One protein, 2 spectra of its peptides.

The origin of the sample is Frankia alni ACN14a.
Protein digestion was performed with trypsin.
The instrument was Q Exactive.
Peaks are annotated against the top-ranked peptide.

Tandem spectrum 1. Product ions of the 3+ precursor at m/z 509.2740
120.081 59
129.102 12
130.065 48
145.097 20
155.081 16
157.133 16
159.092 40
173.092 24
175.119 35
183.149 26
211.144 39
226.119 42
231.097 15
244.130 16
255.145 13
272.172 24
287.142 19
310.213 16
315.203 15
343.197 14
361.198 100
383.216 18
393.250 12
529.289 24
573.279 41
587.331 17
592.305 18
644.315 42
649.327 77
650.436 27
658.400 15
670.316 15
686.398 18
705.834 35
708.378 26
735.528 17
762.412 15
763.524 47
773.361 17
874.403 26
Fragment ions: [(175.12, "y1 +R"), (361.20, "y2 +W"), (573.28, "y4 +PD"), (287.14, "y4^2+"), (644.32, "y5 +A"), (773.36, "y6 +E"), (874.40, "y7 +T"), (592.31, "y10^2+ +PLV"), (173.09, "b2 +AT"), (244.13, "b3 +A"), (343.20, "b4 +V"), (155.08, "b2-H2O"), (226.12, "b3-H2O"), (145.10, "a2"), (315.20, "a4"), (183.15, "int(PL-CO)"), (211.14, "int(PL)"), (231.10, "int(TE)"), (310.21, "int(VPL)"), (159.09, "immonium W")]
Candidate peptides:
1) ATAVPLVTEAPDWR [0.99]

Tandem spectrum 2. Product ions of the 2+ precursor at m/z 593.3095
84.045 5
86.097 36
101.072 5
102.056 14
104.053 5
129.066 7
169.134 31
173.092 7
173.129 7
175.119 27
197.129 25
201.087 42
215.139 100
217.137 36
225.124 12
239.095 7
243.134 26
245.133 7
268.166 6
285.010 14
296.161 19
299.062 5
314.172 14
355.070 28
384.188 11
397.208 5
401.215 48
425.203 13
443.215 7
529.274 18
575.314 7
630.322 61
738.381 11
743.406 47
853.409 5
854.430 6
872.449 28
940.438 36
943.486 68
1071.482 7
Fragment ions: [(175.12, "y1 +R"), (401.22, "y3 +PE"), (529.27, "y4 +Q"), (630.32, "y5 +T"), (743.41, "y6 +L"), (872.45, "y7 +E"), (943.49, "y8 +A"), (243.13, "b2 +EI"), (314.17, "b3 +A"), (443.22, "b4 +E"), (384.19, "y3-NH3"), (225.12, "b2-H2O"), (296.16, "b3-H2O"), (425.20, "b4-H2O"), (102.06, "a1"), (215.14, "a2"), (173.09, "int(AE-CO)"), (201.09, "int(AE)"), (84.05, "immonium E-H2O"), (86.10, "immonium L/I"), (101.07, "immonium Q")]
Candidate peptides:
1) EIAELTQPER [0.99]
Likely co-fragmented peptide: IMSDYATVER/2 at m/z 592.78, with b2 245.13, y5 575.31, y6 738.38, y7 853.41, y8 940.44, y9 1071.48

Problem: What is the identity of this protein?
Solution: Phosphoenolpyruvate carboxykinase [GTP] (pckG, Q0RCJ7).

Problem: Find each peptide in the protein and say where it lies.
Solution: EIAELTQPER (26-35), ATAVPLVTEAPDWR (422-435).

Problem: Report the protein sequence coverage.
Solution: A total of 24 of 607 residues (4%).